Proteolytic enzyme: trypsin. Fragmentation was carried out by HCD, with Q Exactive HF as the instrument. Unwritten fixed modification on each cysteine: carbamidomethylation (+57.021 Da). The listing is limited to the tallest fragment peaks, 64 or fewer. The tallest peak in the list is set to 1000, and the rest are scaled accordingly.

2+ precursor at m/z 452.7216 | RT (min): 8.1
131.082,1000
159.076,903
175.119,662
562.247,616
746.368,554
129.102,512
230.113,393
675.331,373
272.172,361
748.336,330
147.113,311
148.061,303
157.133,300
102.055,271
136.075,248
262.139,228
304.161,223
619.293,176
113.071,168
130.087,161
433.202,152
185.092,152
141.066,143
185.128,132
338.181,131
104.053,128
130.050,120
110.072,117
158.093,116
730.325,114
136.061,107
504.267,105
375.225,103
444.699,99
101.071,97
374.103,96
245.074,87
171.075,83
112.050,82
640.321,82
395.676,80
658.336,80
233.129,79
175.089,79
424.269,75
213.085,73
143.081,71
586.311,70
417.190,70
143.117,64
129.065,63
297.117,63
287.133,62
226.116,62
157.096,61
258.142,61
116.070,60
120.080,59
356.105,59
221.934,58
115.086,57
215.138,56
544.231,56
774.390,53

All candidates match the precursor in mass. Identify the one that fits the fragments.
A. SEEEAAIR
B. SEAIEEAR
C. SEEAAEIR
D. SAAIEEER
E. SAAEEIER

The peptide is SAAIEEER (D). b and y ions matched: 2 for A, 2 for B, 2 for C, 9 for D and 7 for E.

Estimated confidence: high, 99%
Explained peaks:
- 175.119: y1
- 304.161: y2
- 433.202: y3
- 562.247: y4
- 675.331: y5
- 746.368: y6
- 159.076: b2
- 230.113: b3
- 730.325: b7
- 158.093: y1-NH3
- 287.133: y2-NH3
- 544.231: y4-H2O
- 141.066: b2-H2O
- 131.082: a2
- 115.086: int. AA-CO
- 143.081: int. AA
- 157.133: int. AI-CO
- 185.128: int. AI
- 102.055: imm. E